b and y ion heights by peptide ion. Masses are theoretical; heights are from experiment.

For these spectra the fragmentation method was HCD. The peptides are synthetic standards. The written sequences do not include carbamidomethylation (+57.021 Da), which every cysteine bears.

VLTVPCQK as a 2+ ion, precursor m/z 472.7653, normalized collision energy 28
147.1128 1 y1
213.1598 26 b2
266.6310 2 y4++
275.1714 4 y2
314.2074 9 b3
413.2758 1 b4
423.2311 2 y7++
435.2020 4 y3
532.2548 100 y4
631.3232 13 y5
732.3709 60 y6
845.4550 8 y7

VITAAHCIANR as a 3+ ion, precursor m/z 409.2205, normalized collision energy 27
175.1190 4 y1
213.1598 9 b2
289.1619 2 y2
360.1990 7 y3
385.6899 30 y6++
421.2085 21 y7++
456.7271 16 y8++
473.2831 7 y4
507.2509 100 y9++
563.7929 18 y10++
633.3137 25 y5
770.3726 14 y6
841.4097 8 y7
912.4468 3 y8

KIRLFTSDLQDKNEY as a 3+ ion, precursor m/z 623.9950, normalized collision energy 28
182.0812 100 y1
242.1863 4 b2
311.1237 4 y2
329.7236 4 b5++
380.2474 11 b6++
398.6772 8 y6++
423.7634 11 b7++
425.1667 6 y3
455.2193 8 y7++
481.2769 95 b8++
537.8190 45 b9++
553.2617 16 y4
601.8482 25 b10++
658.4399 9 b5
659.3617 22 b11++
668.2886 45 y5
723.4092 24 b12++
780.4307 29 b13++
796.3472 42 y6
814.8994 6 y13++
844.9520 87 b14++
871.4414 15 y14++
909.4312 17 y7
961.5466 44 b8
1024.4581 4 y8
1074.6306 13 b9

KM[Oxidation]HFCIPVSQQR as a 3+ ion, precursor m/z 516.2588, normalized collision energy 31
175.1190 6 y1
259.6377 1 y4++
276.1376 1 b2
280.6361 1 b4++
303.1775 1 y2
357.6983 31 y6++
360.6515 27 b5++
413.1966 4 b3
417.1935 9 b6++
431.2361 3 y3
465.7198 2 b7++
494.2556 1 y8++
515.2541 1 b8++
518.2681 41 y4
560.2650 4 b4
617.3365 17 y5
636.3193 1 y10++
714.3893 100 y6
720.2956 12 b5
827.4734 3 y7
833.3797 7 b6

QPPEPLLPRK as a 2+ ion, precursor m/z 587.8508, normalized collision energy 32
147.1128 14 y1
226.1186 5 b2
362.2474 27 y6++
400.2667 34 y3
475.2951 11 y8++
513.3508 16 y4
514.7980 17 b9++
523.8215 11 y9++
626.4348 5 y5
723.4875 100 y6
852.5302 6 y7
949.5829 99 y8

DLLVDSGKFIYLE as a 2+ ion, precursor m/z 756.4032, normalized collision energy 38
148.0604 20 y1
229.1183 100 b2
261.1445 21 y2
342.2024 40 b3
441.2708 5 b4
488.2609 1 b9++
556.2977 2 b5
643.3297 2 b6
684.3603 1 y5
700.3512 1 b7
828.4462 2 b8
869.4767 1 y7
956.5088 1 y8
975.5146 11 b9
1071.5356 1 y9
1088.5986 5 b10
1170.6041 1 y10
1251.6620 1 b11

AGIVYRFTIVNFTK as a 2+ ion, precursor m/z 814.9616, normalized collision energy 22
147.1128 84 y1
248.1605 75 y2
395.2289 53 y3
509.2718 69 y4
608.3402 65 y5
617.8508 58 b11++
691.3850 51 b12++
694.3903 33 y11++
741.9088 65 b13++
908.4988 31 b8
1021.5829 47 b9
1120.6514 100 b10
1234.6942 62 b11
1381.7627 59 b12

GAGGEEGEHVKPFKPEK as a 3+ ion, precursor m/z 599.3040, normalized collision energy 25
129.0659 19 b2
147.1128 3 y1
186.0873 7 b3
187.1077 3 y3++
243.1088 3 b4
372.1514 2 b5
373.2082 6 y3
373.2158 6 y6++
486.7975 2 y8++
526.2438 5 b11++
648.3589 13 y11++
648.3715 13 y5
745.4243 9 y6
777.4016 13 y13++
805.9123 17 y14++
825.3995 7 b16++
834.4230 100 y15++

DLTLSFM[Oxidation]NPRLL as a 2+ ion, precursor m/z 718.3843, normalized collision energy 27
132.1019 18 y1
229.1183 43 b2
245.1860 28 y2
330.1660 58 b3
401.2871 7 y3
443.2500 11 b4
453.7469 4 y7++
497.2629 11 y8++
498.3398 38 y4
530.2820 9 b5
553.8050 21 y9++
596.2950 10 b10++
604.3288 28 y10++
612.3828 26 y5
759.4182 31 y6
906.4866 45 y7
993.5186 100 y8
1106.6027 28 y9
1191.5826 11 b10
1207.6504 8 y10